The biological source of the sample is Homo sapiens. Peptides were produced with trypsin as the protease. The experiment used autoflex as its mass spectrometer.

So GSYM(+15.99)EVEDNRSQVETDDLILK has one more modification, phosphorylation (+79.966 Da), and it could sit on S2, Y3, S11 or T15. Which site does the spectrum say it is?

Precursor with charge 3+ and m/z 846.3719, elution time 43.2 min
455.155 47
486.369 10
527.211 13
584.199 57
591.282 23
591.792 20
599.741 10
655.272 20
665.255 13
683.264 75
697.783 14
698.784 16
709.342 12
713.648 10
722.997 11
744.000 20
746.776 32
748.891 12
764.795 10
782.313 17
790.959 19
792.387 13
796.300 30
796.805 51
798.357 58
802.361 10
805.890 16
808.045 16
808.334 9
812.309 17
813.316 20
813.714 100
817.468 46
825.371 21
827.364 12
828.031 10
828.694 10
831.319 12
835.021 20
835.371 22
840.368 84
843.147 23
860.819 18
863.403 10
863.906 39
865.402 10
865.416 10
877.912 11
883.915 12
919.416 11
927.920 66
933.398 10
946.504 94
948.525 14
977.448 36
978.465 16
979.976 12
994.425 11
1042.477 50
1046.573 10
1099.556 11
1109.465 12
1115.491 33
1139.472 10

Site = S11; peptide = GSYM(+15.99)EVEDNRS(+79.97)QVETDDLILK. b12++ at 746.776, y7+ at 817.468 and y8+ at 946.504 can be matched with the modification on S11, but not with it on T15. Modification at S11 explains b5+ at 584.199, b6+ at 683.264 and y15++ at 927.920; modification at Y3 does not. b5+ at 584.199, b6+ at 683.264 and y15++ at 927.920 will fit S11 but will not fit S2.

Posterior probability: 0.99
Peak identities:
455.155  b4+
486.369  y4+
584.199  b5+
655.272  a6+
665.255  b6-H2O+
683.264  b6+
697.783  b12-H3PO4++
744.000  y18+++
746.776  b12++
796.300  b13++
796.805  b13++ 13C
798.357  y19+++
805.890  y13++
812.309  b7+
813.714  prec-H3PO4+++
817.468  y7+
827.364  y20+++
840.368  prec-H2O+++
860.819  b14++
863.403  y14++
919.416  y15-NH3++
927.920  y15++
946.504  y8+
977.448  y16++
1115.491  y18++
1139.472  b19++